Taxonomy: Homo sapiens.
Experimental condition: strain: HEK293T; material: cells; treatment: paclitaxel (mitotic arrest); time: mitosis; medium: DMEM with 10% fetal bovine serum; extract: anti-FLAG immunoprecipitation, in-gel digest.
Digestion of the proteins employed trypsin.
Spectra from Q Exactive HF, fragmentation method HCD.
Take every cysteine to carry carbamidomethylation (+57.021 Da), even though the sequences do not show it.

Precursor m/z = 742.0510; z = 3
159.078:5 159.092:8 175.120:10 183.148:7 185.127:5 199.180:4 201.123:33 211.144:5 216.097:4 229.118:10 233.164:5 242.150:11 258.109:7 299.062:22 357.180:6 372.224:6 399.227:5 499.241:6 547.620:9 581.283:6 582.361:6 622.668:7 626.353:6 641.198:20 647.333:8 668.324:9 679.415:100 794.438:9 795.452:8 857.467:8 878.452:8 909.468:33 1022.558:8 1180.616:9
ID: DLQESISSAISALDDPPLAGPK - fairly confident
Modified residues: none
Elemental formula: C96H158N24O36
Theoretical neutral mass: 2223.1271 Da
Explained intensity: 65%
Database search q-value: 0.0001
Species: Homo sapiens
Order not fixed by the main ion series: D1-L2, E4-I10, S11-A12, P17-L18, A19-K22
Ions assigned:
159.078 5 internal-SA
159.092 8 n/a
175.120 10 n/a
183.148 7 internal-PL-CO
185.127 5 internal-AI
199.180 4 n/a
201.123 33 a2
211.144 5 internal-PL
216.097 4 n/a
229.118 10 b2
233.164 5 n/a
242.150 11 internal-LQ
258.109 7 internal-QE
299.062 22 n/a
357.180 6 b3
372.224 6 y4
399.227 5 n/a
499.241 6 n/a
547.620 9 n/a
581.283 6 n/a
582.361 6 y6
622.668 7 n/a
626.353 6 n/a
641.198 20 n/a
647.333 8 n/a
668.324 9 b6-H2O
679.415 100 y7
794.438 9 y8
795.452 8 n/a
857.467 8 n/a
878.452 8 n/a
909.468 33 y9
1022.558 8 y10
1180.616 9 y12